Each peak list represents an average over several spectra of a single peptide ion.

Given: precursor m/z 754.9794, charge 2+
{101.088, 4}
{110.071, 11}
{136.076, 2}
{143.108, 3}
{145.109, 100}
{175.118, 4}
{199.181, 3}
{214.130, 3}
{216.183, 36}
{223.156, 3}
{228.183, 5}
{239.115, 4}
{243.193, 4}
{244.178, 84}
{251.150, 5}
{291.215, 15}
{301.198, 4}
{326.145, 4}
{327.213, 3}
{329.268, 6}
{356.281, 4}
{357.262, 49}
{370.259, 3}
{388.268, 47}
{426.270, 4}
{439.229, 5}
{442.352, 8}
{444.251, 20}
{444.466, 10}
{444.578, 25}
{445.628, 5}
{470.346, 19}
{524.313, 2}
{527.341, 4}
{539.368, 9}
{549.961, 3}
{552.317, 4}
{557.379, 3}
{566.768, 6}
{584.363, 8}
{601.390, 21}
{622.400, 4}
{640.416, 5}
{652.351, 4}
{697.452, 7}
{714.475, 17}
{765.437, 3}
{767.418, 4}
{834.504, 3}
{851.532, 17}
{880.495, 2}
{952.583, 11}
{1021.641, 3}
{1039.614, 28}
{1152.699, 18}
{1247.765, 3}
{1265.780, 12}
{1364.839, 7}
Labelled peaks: 291.215 y1 +K[iTRAQ4plex] | 388.268 y2 +P | 601.390 y4 +GR | 714.475 y5 +L | 851.532 y6 +H | 426.270 y6(2+) | 952.583 y7 +T | 1039.614 y8 +S | 1152.699 y9 +L | 1265.780 y10 +I | 244.178 b1 +[iTRAQ4plex]-V | 357.262 b2 +I | 470.346 b3 +L | 557.379 b4 +S | 370.259 y2-H2O | 527.341 y3-NH3 | 584.363 y4-NH3 | 697.452 y5-NH3 | 834.504 y6-NH3 | 1247.765 y10-H2O | 539.368 b4-H2O | 640.416 b5-H2O | 216.183 a1 | 329.268 a2 | 442.352 a3 | 214.130 int(GR) | 223.156 int(HL-CO) | 239.115 int(TH) | 251.150 int(HL) | 326.145 int(STH) | 327.213 int(LGR) | 439.229 int(LSTH) | 110.071 Imm-H | 145.109 cleaved tag
Best candidate: [iTRAQ4plex]-VILSTHLGRPK[iTRAQ4plex] (confidence 99%)
Modified residues: an iTRAQ 4-plex tag on the N-terminus and an iTRAQ 4-plex tag on K11
Elemental formula: C63[13C]6H121N19[15N]2O16
Backbone bonds with an ion: 9 of 10

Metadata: The sample was taken from Arabidopsis thaliana. Fragmented using HCD.